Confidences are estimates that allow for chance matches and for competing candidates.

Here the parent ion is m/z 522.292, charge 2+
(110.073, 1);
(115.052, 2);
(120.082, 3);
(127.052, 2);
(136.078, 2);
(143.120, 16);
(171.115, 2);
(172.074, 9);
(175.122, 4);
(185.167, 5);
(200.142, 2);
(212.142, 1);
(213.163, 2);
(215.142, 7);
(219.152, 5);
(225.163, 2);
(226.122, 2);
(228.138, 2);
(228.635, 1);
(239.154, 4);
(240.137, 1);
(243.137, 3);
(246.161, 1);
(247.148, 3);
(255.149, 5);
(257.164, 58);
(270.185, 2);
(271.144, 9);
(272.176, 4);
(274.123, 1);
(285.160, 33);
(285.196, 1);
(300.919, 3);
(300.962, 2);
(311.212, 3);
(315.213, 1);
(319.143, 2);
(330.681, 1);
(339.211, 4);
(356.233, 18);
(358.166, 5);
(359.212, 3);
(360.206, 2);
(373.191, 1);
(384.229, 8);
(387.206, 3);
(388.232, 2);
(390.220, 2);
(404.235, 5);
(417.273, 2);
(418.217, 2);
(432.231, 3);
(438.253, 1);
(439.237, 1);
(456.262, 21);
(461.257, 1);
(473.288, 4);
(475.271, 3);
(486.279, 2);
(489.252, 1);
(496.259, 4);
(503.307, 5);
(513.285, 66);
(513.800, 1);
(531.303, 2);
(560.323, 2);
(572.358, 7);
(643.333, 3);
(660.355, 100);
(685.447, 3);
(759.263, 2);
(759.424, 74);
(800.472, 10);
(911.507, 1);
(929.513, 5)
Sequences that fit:
* GGGIVFGPSPR | secure
Modifications: none; Elemental formula: C47H74N14O13; Bond coverage: 9 of 10; Measured neutral mass: 1042.569 Da
Peak identities: y1 at 175.12; y2 at 272.18; y3 at 359.21; y4 at 456.26; y5 at 513.29; y6 at 660.36; y6^2 at 330.68; y7 at 759.42; b2 at 115.05; b3 at 172.07; b4 at 285.16; b5 at 384.23; b6 at 531.30; y2-NH3 at 255.15; y4-H2O at 438.25; y4-NH3 at 439.24; y5-NH3 at 496.26; y6-NH3 at 643.33; a4 at 257.16; a5 at 356.23; a6 at 503.31; internal-GI-CO at 143.12; internal-GI at 171.12; internal-IV-CO at 185.17; internal-IV at 213.16; internal-VF-CO at 219.15; internal-GGI at 228.14; internal-VF at 247.15; internal-GIV at 270.19; F immonium at 120.08

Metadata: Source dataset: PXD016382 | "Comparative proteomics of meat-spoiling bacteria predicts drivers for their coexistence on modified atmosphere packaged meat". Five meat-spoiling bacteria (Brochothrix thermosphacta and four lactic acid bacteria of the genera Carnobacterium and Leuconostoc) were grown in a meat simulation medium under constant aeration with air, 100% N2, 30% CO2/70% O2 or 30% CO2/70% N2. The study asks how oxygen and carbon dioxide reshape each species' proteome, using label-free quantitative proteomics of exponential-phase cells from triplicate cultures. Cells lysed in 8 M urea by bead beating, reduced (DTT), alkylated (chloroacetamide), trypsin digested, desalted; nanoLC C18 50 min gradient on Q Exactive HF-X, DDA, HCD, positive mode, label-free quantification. Sample conditions: material: bacterial cells; medium: meat simulation medium; time: exponential growth phase. The digesting enzyme was trypsin. Instrument: Q Exactive HF-X (fragmentation by HCD).